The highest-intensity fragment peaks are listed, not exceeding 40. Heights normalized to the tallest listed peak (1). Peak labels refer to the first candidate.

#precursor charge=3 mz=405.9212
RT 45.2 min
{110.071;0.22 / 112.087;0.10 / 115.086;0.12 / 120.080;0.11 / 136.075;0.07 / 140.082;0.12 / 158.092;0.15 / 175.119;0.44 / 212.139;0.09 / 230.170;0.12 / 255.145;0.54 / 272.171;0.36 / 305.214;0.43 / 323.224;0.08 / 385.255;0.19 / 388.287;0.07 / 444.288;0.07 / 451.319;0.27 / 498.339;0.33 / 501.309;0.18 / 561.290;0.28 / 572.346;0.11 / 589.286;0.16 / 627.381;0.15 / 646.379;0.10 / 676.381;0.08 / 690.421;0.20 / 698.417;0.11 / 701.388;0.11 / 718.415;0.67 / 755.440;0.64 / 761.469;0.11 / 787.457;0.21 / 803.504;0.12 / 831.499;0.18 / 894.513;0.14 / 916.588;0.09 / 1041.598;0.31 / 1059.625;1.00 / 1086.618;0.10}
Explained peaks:
y1	175.119
y2	272.171
y3	385.255
y4	498.339
y5	627.381
y6	698.417
y7	755.440
b4	718.415
b5	831.499
y1-NH3	158.092
y2-NH3	255.145
b2-NH3	501.309
b3-NH3	572.346
b4-NH3	701.388
a4	690.421
a5	803.504
Imm-R-NH3	112.087
cleaved tag	305.214
Ranked matches:
#1 [+304.2071]-RGAEILPR | 99%
Modifications: a TMTpro tag on the N-terminus | Formula: C47[13C]7H95N15[15N]2O14 | Calculated monoisotopic mass: 1214.7420 Da | Precursor error: -0.2 ppm | Explained intensity: 56% | Cleavages seen: 7 of 7 | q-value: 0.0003 | Measured neutral mass: 1214.742 Da

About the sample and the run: The sample originates from Mus musculus. Experimental condition: material: chondrocytes; extract: total protein (unenriched); fraction: 02. The digestion used trypsin. Acquisition instrument: Orbitrap Fusion Lumos.